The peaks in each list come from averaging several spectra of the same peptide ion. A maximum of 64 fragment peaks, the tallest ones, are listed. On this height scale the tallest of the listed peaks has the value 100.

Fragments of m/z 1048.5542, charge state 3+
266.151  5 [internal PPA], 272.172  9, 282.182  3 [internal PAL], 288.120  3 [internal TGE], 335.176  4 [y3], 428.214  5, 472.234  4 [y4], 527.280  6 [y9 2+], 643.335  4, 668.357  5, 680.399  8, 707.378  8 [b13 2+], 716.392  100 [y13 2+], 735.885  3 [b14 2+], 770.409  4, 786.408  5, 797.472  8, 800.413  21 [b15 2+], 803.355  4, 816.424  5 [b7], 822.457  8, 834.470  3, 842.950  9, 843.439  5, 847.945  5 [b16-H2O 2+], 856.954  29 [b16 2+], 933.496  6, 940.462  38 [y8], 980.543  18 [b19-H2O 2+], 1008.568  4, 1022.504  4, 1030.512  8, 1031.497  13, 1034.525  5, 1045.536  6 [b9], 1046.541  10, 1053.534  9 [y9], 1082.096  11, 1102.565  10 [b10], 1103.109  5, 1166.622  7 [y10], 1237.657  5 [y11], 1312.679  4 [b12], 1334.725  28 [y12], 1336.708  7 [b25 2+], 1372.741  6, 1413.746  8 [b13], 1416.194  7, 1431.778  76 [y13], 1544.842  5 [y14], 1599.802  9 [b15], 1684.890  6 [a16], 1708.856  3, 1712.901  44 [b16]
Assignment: KKEGMELTQGPITGELPPALLPIEEHGMK
Conf.: confident
Modified residues: none | Formula: C139H231N35O43S2 | Intensity explained: 75% | Bond coverage: 15 of 28

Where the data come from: Taxon: Escherichia coli. The experiment used HCD for fragmentation.